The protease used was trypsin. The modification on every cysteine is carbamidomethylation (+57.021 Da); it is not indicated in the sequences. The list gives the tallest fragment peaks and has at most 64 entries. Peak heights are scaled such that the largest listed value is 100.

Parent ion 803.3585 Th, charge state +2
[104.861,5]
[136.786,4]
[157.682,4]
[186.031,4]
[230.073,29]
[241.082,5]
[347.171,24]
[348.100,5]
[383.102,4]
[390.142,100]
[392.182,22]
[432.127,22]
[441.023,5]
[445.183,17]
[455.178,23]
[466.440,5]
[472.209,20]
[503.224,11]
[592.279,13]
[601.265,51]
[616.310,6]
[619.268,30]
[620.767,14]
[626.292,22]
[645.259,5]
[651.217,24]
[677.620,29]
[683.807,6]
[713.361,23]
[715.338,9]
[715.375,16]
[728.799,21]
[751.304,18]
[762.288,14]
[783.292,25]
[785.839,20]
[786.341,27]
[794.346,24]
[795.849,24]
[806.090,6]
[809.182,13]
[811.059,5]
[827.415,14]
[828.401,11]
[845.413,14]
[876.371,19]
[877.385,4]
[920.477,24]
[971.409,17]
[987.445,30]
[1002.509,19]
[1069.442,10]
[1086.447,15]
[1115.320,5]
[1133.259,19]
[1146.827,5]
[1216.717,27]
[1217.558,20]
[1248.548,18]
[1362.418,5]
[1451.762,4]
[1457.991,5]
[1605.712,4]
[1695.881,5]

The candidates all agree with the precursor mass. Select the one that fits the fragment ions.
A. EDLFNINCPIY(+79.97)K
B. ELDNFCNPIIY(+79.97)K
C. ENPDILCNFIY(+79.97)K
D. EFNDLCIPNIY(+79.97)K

Selected: B, ELDNFCNPIIY(+79.97)K. b and y ions matched: 5 for A, 9 for B, 2 for C and 5 for D.

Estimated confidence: 0.99
Matched peaks:
390.14 y2
455.18 b4-NH3
472.21 b4
503.22 y3
601.27 b5-H2O
616.31 y4
619.27 b5
713.36 y5
762.29 b6-NH3
794.35 parent-H2O++
827.42 y6
987.45 y7
1086.45 b9-NH3
1248.55 y9